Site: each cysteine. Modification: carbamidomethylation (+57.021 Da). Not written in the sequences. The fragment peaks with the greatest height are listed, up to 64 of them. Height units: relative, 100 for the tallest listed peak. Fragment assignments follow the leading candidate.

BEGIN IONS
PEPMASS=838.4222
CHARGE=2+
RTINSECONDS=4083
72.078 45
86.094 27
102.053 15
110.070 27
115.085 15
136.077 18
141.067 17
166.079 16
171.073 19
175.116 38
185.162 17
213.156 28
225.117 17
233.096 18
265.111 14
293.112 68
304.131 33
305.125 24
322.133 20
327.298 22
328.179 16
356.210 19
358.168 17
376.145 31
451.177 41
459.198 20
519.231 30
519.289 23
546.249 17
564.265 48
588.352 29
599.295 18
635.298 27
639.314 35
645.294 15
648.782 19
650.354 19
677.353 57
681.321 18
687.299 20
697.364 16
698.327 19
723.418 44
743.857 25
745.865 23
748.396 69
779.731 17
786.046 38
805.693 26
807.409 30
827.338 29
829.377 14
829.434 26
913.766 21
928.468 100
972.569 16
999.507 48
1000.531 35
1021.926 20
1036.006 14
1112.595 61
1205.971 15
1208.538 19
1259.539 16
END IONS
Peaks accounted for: y1 = 175.116 | y8 = 928.468 | y9 = 999.507 | y10 = 1112.595 | b4 = 451.177 | b5 = 564.265 | b6 = 677.353 | b7 = 748.396 | b2-18 = 141.067 | b3-18 = 304.131 | b5-18 = 546.249 | prec-18^2 = 829.434 | Imm-L/I = 86.094 | Imm-Y = 136.077
Leading candidate: GTYEIIAPEDIGLER
Chance of being right: 0.90
Calculated monoisotopic mass: 1674.8465 Da
Error: -9.9 ppm
Explained intensity: 34%
Bonds covered: 5 of 14
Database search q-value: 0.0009
Order not shown by the fragments: G1-E4, P8-E14

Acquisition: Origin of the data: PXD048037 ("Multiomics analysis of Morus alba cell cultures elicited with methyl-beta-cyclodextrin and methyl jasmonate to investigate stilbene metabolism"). Taxon: Morus alba. Sample details: material: suspension culture cells; extract: total protein, phenol extraction, tryptic digest. Digestion was done with trypsin. Peptides were fragmented with CID and the spectra were recorded on 6550 iFunnel Q-TOF LC/MS.